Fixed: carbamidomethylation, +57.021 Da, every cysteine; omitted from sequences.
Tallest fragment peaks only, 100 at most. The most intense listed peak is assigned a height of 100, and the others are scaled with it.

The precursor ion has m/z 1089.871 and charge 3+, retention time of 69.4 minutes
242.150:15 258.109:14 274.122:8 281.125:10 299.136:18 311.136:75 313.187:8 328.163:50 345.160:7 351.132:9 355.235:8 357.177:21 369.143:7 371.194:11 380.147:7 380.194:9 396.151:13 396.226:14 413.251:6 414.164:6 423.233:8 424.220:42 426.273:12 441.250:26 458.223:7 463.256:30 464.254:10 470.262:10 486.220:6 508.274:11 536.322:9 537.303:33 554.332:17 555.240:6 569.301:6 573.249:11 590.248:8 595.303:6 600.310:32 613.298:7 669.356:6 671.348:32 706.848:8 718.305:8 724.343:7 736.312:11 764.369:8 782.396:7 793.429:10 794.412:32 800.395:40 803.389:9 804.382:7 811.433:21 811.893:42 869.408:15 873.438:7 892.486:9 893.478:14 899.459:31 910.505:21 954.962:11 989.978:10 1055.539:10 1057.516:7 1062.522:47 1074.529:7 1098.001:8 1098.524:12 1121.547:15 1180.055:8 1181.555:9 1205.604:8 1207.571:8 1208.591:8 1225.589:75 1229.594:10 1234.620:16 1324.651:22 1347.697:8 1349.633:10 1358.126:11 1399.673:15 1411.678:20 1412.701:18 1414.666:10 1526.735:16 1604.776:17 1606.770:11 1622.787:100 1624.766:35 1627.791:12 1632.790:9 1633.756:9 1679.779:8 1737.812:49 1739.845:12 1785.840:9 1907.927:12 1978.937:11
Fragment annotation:
463.256 y5
600.310 y6 +H
671.348 y7 +A
800.395 y8 +E
899.459 y9 +V
1062.522 y10 +Y
1225.589 y11 +Y
613.298 y11²⁺
1324.651 y12 +V
1411.678 y13 +S
1622.787 y15 +PN
811.893 y15²⁺
1737.812 y16 +D
869.408 y16²⁺
1907.927 y18 +GI
1978.937 y19 +A
989.978 y19²⁺
328.163 b3 +QAQ
441.250 b4 +L
554.332 b5 +L
811.433 b7 +QE
910.505 b8 +V
1207.571 y11-H2O
1604.776 y15-H2O
803.389 y15-NH3²⁺
311.136 b3-NH3
423.233 b4-H2O
424.220 b4-NH3
536.322 b5-H2O
537.303 b5-NH3
793.429 b7-H2O
794.412 b7-NH3
892.486 b8-H2O
893.478 b8-NH3
1055.539 b9-H2O
1399.673 b13-H2O
1627.791 b15-H2O
413.251 a4
242.150 internal-QL
258.109 internal-QE
281.125 internal-PNS-H2O
299.136 internal-PNS
313.187 internal-AQL
355.235 internal-QLL
357.177 internal-QEV
371.194 internal-LQE
380.147 internal-YSE
414.164 internal-DPNS
426.273 internal-AQLL
470.262 internal-LQEV
ID: QAQLLQEVYSEAGIDPNSVYYVEAHGTGTK, 0.99
Formula: C144H219N37O50
Calculated mass: 3266.5732 Da
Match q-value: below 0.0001
Stretches of unproven order: Q1-Q3, Q6-E7, Y9-E11, G13-I14, P16-N17, G26-K30

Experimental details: The protease used was trypsin. Tandem mass spectra were obtained by HCD.